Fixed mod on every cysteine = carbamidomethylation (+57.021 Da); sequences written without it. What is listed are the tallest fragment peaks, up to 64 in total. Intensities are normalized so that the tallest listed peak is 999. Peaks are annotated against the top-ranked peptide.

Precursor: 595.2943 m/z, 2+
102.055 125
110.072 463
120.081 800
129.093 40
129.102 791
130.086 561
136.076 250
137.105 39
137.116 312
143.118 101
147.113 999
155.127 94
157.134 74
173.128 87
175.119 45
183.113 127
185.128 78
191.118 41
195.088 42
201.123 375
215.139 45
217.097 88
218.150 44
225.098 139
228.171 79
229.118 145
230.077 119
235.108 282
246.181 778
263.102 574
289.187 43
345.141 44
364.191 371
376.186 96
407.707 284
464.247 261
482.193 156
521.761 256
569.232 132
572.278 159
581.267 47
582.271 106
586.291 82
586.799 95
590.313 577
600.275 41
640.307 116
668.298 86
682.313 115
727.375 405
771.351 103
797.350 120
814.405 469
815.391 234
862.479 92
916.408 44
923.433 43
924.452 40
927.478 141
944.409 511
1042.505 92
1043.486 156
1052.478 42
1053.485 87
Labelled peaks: 147.113: y1, 246.181: y2, 590.313: y6, 727.375: y7, 364.191: y7++, 814.405: y8, 407.707: y8++, 927.478: y9, 464.247: y9++, 1042.505: y10, 521.761: y10++, 263.102: b2, 376.186: b3, 600.275: b5, 944.409: b9, 1043.486: b10, 129.102: y1-H2O, 130.086: y1-NH3, 228.171: y2-H2O, 582.271: b5-H2O, 797.350: b8-H2O, 235.108: a2, 572.278: a5, 916.408: a9, 586.291: p-H2O++, 173.128: internal LS-CO, 183.113: internal LS-H2O, 195.088: internal HG, 201.123: internal LS, 225.098: internal SH, 229.118: internal DL, 345.141: internal GSAQ(+0.98), 110.072: imm H, 120.081: imm F
Proposed peptides:
1. FDLSHGSAQ(+0.98)VK [very strong, 99%]
Modified residues: deamidation on Q9
Elemental formula: C52H80N14O18
Calculated monoisotopic mass: 1188.5775 Da
Intensity explained: 78%
Protein match: Hemoglobin subunit alpha (HBA1, P69905)
Residues: 47-57
Species: Homo sapiens

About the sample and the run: Sampled organism(s): Homo sapiens. Fragmentation was carried out by HCD.